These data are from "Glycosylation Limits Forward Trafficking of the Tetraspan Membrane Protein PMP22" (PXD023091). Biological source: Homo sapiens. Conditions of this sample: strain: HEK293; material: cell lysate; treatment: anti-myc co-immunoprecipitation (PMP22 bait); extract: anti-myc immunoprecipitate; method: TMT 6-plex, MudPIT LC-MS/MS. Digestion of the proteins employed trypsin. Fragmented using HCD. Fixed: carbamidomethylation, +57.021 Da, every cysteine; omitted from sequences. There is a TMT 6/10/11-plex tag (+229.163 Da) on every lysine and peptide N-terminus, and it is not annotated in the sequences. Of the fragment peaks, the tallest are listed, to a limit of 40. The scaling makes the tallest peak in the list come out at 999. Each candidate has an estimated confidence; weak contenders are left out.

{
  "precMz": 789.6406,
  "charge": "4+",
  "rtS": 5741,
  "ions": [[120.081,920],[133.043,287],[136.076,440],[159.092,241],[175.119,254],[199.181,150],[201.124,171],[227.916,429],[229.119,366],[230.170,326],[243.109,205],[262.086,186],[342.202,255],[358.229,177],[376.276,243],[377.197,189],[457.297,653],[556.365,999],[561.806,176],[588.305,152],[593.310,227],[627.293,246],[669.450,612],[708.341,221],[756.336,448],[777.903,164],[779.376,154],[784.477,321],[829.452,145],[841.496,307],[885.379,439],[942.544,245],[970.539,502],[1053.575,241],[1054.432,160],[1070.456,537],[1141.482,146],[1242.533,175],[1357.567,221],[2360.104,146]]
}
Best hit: QVVIDGETCLLDILDTAGQEEYSAMR
Certainty: confident, 99%
Mods: only the fixed ones; Chemical formula: C131[13C]4H220N33[15N]O48S2; Calculated monoisotopic mass: 3154.5365 Da; Error: -1.0 ppm; Explained intensity: 70%; Bonds covered: 16 of 25; Observed mass: 3154.533 Da; Residues the ladder does not order: T8-L14, G18-Q19, Y22-S23, A24-M25
Matched peaks: 175.119 y1, 377.197 y3, 627.293 y5, 756.336 y6, 885.379 y7, 1070.456 y9, 1141.482 y10, 1242.533 y11, 1357.567 y12, 358.229 b1, 457.297 b2, 556.365 b3, 669.450 b4, 784.477 b5, 841.496 b6, 970.539 b7, 1053.575 b8-H2O, 942.544 a7, 201.124 internal-ID-CO, 229.119 internal-ID, 262.086 internal-TC, 342.202 internal-LLD, 133.043 imm C(cam), 136.076 imm Y, 230.170 tag ion